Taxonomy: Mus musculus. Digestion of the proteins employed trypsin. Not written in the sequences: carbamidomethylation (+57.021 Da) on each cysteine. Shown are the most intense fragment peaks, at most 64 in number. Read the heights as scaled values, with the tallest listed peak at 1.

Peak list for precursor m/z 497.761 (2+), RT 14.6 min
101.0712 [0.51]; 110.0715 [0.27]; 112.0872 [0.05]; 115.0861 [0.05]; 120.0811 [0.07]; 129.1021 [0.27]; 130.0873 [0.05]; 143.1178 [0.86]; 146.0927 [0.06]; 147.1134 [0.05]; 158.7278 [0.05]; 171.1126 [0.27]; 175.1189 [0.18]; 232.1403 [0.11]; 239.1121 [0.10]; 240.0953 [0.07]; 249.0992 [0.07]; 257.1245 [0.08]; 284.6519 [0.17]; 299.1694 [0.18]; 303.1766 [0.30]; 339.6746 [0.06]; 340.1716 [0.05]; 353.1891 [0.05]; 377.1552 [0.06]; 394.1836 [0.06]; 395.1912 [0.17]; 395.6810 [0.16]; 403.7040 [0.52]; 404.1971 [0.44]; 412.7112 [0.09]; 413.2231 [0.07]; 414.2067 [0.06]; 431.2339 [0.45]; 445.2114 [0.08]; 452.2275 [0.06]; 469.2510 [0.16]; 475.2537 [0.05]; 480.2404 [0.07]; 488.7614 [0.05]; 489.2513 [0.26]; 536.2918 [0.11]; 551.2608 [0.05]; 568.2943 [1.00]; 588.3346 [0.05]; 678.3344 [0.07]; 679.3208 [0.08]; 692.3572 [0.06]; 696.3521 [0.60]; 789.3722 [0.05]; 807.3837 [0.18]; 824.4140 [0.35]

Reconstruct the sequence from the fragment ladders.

Charge 2+ and m/z 497.761 put the neutral mass of the precursor at 993.507 Da.

With water plus a proton (19.018) as the starting point, the y ladder from the C-terminus reads:
y1 175.1189: +156.1011 = R
y2 232.1403: +57.0214 = G
y3 303.1766: +71.0363 = A
y4 431.2339: +128.0573 = Q
y5 568.2943: +137.0604 = H
y6 696.3521: +128.0578 = Q
y7 824.4140: +128.0619 = Q
Intact peptide (MH+) less the final y ion: 170.10 = a gap (could be A + V, or G + L/I, in either order)

The b ions, taken from the N-terminus, build up from a proton (1.007):
b2 171.1126: +170.1053 = a gap (could be A + V, or G + L/I, in either order)
b3 299.1694: +128.0568 = Q

Putting the steps together: {170.1053}QQHQAGR. This is not a full sequence.

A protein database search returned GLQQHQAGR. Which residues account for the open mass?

Gap 170.1053 -> GL (170.106)
The peptide's calculated mass is 993.510 Da.

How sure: confident
Fragment ions:
  568.2943 y_5
  143.1178 a_2
  696.3521 y_6
  101.0712 immonium Q
  431.2339 y_4
  404.1971 y_7-NH3²⁺
  824.4140 y_7
  303.1766 y_3
  171.1126 b_2
  110.0715 immonium H
  489.2513 parent-NH3²⁺
  299.1694 b_3
  807.3837 y_7-NH3
  175.1189 y_1
  284.6519 y_5²⁺
  469.2510 y_8²⁺
  232.1403 y_2
  412.7112 y_7²⁺
  679.3208 y_6-NH3
  257.1245 int(QQ)
  413.2231 y_4-H2O
  394.1836 int(QQH)
  414.2067 y_4-NH3
  551.2608 y_5-NH3
  340.1716 y_6-NH3²⁺
  488.7614 parent-H2O²⁺
  112.0872 immonium R-NH3